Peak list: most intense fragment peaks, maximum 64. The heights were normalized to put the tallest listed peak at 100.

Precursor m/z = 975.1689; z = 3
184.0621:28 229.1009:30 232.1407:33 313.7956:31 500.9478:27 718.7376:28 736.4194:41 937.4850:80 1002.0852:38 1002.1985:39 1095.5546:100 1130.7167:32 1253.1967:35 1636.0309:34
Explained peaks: y2 +GR 232.1407 | y6 736.4194 | y8 +NS 937.4850 | y10 +SA 1095.5546 | internal PM 229.1009
Match: TAAFYNVAHVLSAPMAALSANSPFLFGR (prob. 60%)

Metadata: Organism of origin: Chlorobaculum tepidum TLS. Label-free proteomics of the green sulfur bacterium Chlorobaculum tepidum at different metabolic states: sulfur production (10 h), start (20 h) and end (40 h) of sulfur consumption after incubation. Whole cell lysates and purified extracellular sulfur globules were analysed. Conditions of this sample: material: whole cell lysate; time: 40 hours post incubation. The digestion used trypsin. Fragmented by HCD.